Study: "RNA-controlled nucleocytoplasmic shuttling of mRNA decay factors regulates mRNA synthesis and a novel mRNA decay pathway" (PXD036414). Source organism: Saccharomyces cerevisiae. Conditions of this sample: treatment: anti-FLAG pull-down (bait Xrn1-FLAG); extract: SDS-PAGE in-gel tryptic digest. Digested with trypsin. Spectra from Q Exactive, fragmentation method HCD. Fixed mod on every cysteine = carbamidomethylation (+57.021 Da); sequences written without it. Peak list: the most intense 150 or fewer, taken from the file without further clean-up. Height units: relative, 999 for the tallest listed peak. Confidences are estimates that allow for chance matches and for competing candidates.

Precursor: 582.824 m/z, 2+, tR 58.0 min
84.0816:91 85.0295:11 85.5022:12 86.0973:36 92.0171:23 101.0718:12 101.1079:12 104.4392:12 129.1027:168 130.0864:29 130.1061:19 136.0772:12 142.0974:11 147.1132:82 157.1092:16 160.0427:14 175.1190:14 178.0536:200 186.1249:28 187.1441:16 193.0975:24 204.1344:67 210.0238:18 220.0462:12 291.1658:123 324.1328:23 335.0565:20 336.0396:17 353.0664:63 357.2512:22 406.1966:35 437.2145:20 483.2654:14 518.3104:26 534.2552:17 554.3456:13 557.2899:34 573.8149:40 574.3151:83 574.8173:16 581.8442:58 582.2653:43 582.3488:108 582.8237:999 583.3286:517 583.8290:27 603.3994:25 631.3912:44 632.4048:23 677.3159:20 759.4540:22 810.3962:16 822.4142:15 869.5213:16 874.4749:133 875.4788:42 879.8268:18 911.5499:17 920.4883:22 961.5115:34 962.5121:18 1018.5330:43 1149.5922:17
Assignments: y1 = 147.11, y2 = 204.13, y3 = 291.17, y4 = 406.20, y5 = 534.26, y7 = 810.40, b4 = 518.31, b5 = 631.39, b6 = 759.45, b7 = 874.47, b8 = 961.51, b9 = 1018.53, y1-H2O = 129.10, y1-NH3 = 130.09, y2-H2O = 186.12, a5 = 603.40, prec-H2O++ = 573.81, prec-NH3++ = 574.32, prec++ = 582.82, immonium K-NH3 = 84.08, immonium L/I = 86.10, immonium Q = 101.07, immonium K = 101.11, immonium Y = 136.08, y1-H2O isotope = 130.11, prec-NH3++ isotope = 574.82, prec++ isotope = 583.33, prec++ 2nd isotope = 583.83, b7 isotope = 875.48, b8 isotope = 962.51
Hits:
1. RVVYIQDSGK | near certain, 99%
Theoretical neutral mass: 1163.6299 Da | Protein match: 5'-3' exoribonuclease 1 (XRN1, P22147) | Location: 1170-1179 | Observed mass: 1163.633 Da